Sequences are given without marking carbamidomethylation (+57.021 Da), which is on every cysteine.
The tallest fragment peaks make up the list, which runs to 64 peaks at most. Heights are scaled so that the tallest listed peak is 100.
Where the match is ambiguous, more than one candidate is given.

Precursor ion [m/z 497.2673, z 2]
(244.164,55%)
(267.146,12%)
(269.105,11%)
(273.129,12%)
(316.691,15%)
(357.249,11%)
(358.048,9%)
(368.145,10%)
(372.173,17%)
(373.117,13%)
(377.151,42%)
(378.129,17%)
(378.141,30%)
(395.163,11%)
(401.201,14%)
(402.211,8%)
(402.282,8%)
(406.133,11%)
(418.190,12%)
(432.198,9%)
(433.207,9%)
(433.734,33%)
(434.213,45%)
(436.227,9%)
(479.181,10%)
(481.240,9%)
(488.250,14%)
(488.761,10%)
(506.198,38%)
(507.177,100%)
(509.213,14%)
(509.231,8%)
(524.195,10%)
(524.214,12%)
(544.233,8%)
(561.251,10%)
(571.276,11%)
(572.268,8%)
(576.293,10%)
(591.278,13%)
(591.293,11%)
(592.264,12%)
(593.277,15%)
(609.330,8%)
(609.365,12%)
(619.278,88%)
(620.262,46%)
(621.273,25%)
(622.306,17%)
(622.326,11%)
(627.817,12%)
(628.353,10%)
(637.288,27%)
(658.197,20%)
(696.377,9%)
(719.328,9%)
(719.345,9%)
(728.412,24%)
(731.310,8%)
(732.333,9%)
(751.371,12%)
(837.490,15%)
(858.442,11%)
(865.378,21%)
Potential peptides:
1. QHEELLPK, high
Theoretical neutral mass: 992.5291 Da | Precursor error: -9.1 ppm | Bonds covered: 5 of 7 | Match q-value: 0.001 | Observed mass: 992.520 Da | Termini: one end was not made by the enzyme | Order not fixed by the main ion series: Q1-H2, P7-K8
Interpreted peaks:
(244.164,55%) (y2)
(267.146,12%) (?)
(269.105,11%) (?)
(273.129,12%) (?)
(316.691,15%) (?)
(357.249,11%) (y3)
(358.048,9%) (?)
(368.145,10%) (?)
(372.173,17%) (int(EEL))
(373.117,13%) (?)
(377.151,42%) (b3-18)
(378.129,17%) (?)
(378.141,30%) (b3-17)
(395.163,11%) (b3)
(401.201,14%) (?)
(402.211,8%) (?)
(402.282,8%) (?)
(406.133,11%) (?)
(418.190,12%) (?)
(432.198,9%) (?)
(433.207,9%) (?)
(433.734,33%) (?)
(434.213,45%) (?)
(436.227,9%) (?)
(479.181,10%) (?)
(481.240,9%) (?)
(488.250,14%) (?)
(488.761,10%) (prec-17^2)
(506.198,38%) (b4-18)
(507.177,100%) (b4-17)
(509.213,14%) (?)
(509.231,8%) (int(HEEL))
(524.195,10%) (?)
(524.214,12%) (b4)
(544.233,8%) (?)
(561.251,10%) (?)
(571.276,11%) (?)
(572.268,8%) (?)
(576.293,10%) (?)
(591.278,13%) (?)
(591.293,11%) (?)
(592.264,12%) (?)
(593.277,15%) (?)
(609.330,8%) (?)
(609.365,12%) (?)
(619.278,88%) (b5-18)
(620.262,46%) (b5-17)
(621.273,25%) (?)
(622.306,17%) (?)
(622.326,11%) (?)
(627.817,12%) (?)
(628.353,10%) (?)
(637.288,27%) (b5)
(658.197,20%) (?)
(696.377,9%) (?)
(719.328,9%) (?)
(719.345,9%) (?)
(728.412,24%) (y6)
(731.310,8%) (?)
(732.333,9%) (?)
(751.371,12%) (?)
(837.490,15%) (?)
(858.442,11%) (?)
(865.378,21%) (?)

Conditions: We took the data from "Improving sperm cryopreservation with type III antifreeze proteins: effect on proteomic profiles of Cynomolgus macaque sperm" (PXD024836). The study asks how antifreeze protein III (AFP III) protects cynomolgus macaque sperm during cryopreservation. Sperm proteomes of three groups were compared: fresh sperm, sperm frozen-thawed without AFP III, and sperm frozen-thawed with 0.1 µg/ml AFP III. Experimental condition: organism: Macaca fascicularis; material: sperm. The digesting enzyme was trypsin. Mass spectrometer used: timsTOF Pro.